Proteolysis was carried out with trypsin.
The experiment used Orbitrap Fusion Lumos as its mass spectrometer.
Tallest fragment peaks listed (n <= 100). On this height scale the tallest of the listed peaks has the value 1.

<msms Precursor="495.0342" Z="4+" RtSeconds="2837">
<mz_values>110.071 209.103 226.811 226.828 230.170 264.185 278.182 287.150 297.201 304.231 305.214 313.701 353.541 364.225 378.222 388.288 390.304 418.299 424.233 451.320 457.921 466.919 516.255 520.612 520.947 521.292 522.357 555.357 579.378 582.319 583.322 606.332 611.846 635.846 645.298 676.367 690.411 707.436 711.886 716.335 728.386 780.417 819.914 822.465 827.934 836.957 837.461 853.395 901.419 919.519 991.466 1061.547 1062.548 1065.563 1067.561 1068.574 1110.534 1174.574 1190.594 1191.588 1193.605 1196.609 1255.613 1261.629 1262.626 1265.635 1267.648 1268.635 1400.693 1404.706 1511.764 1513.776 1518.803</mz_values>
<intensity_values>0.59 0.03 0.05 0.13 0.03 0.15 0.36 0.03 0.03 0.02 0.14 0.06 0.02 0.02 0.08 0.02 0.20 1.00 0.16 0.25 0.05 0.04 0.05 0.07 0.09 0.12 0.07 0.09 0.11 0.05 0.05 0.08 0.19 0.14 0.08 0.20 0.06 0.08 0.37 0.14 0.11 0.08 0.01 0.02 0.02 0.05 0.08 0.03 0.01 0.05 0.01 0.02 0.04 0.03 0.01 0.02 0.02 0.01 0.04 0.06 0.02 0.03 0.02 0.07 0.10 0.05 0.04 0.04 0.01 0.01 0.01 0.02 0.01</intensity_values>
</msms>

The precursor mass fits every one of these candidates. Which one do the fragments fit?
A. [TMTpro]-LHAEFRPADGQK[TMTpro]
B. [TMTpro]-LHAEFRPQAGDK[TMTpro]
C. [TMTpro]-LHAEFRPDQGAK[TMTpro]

Select C ([TMTpro]-LHAEFRPDQGAK[TMTpro]). b and y ions with a match: 16 for A, 14 for B and 21 for C.

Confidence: 99%
Peaks accounted for: y(1) at 451.320; y(2) at 522.357; y(3) at 579.378; y(4) at 707.436; y(5) at 822.465; y(6) at 919.519; y(8)²⁺ at 611.846; y(9)²⁺ at 676.367; y(10)²⁺ at 711.886; y(11)²⁺ at 780.417; y(11)³⁺ at 520.612; b(1) at 418.299; b(2) at 555.357; b(2)²⁺ at 278.182; b(3)²⁺ at 313.701; b(4)²⁺ at 378.222; b(6)³⁺ at 353.541; b(8)²⁺ at 635.846; b(8)³⁺ at 424.233; b(9)³⁺ at 466.919; b(10)²⁺ at 728.386; y(4)-NH3 at 690.411; b(6)-NH3²⁺ at 521.292; a(1) at 390.304; int(HA) at 209.103; int(FRPD) at 516.255; immonium H at 110.071; intact tag at 305.214; y(11)³⁺ isotope at 520.947